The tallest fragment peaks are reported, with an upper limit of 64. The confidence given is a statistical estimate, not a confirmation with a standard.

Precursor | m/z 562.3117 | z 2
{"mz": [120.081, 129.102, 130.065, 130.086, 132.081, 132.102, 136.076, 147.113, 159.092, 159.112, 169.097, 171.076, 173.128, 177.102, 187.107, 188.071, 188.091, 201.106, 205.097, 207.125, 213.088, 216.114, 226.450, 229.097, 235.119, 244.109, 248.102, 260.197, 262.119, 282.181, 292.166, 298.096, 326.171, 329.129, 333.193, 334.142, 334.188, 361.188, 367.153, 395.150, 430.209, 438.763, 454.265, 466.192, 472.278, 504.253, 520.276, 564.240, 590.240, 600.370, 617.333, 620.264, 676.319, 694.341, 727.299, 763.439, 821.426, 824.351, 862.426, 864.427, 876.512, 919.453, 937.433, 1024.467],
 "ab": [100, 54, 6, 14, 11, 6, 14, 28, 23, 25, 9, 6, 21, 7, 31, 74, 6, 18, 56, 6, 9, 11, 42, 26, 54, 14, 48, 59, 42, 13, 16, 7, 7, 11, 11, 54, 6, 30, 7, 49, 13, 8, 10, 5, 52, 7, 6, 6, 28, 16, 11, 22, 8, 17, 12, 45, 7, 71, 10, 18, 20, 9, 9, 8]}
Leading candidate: [Carbamyl]-GFIYKPDLK
Confidence: 85%
Modified residues: carbamylation on the N-terminus; Chemical formula: C54H82N12O14; Precursor error: +1.3 ppm; Explained intensity: 37%; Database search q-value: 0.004; Protein: Fibrillin-1 (FBN1, P35555); Species: Homo sapiens; Precursor neutral mass: 1122.609 Da
Ion assignments:
mz,ion
147.113,y1
260.197,y2
472.278,y4
600.370,y5
763.439,y6
876.512,y7
438.763,y7(2+)
248.102,b2
361.188,b3
864.427,b7
129.102,y1-H2O
130.086,y1-NH3
454.265,y4-H2O
333.193,a3
326.171,PDL internal
120.081,Imm-F
136.076,Imm-Y

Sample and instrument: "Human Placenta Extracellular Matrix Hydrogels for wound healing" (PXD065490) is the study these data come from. organism=Homo sapiens. Experimental condition: material: decellularized placental extracellular matrix. For digestion, trypsin was used. Measurements were performed with Orbitrap Exploris 480 as the instrument.